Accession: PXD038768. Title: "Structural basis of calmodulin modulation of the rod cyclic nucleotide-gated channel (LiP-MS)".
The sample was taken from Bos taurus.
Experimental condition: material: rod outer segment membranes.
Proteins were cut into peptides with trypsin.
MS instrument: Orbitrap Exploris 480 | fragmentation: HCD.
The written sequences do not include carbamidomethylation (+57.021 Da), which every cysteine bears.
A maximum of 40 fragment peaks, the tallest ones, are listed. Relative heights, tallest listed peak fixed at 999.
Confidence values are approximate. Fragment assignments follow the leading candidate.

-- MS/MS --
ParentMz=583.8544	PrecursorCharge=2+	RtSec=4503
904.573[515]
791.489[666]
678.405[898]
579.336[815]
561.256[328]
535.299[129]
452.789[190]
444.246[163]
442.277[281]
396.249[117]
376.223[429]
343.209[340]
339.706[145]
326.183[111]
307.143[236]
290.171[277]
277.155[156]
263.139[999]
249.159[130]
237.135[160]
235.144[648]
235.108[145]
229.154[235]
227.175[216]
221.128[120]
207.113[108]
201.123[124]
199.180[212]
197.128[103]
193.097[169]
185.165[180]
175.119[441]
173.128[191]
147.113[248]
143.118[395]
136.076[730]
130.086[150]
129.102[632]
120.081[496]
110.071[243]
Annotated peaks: 263.139: b2, 678.405: y6, 579.336: y5, 136.076: imm. Y, 791.489: y7, 235.144: a2, 904.573: y8, 175.119: y1, 376.223: b3, 343.209: y3, 442.277: y4, 290.171: y5 2+, 110.071: imm. H, 227.175: int. LI, 199.180: int. LI-CO, 452.789: y8 2+, 237.135: int. VH, 277.155: int. YL, 339.706: y6 2+, 249.159: int. YL-CO, 396.249: y7 2+, 326.183: y3-NH3, 197.128: int. VP
Likeliest peptide: VYLIVHVPAR
Est. probability: 99%
Other contenders: nothing close
Theoretical neutral mass: 1165.6972 Da; Precursor mass error: -2.5 ppm; Intensity explained: 69%; Cleavages seen: 7 of 9; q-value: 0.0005; From protein: IgLON family member 5 (IGLON5, F1MN28); Location: 152-161; Species: Bos taurus; Precursor neutral mass: 1165.694 Da; Peptide ends: one end was not made by the enzyme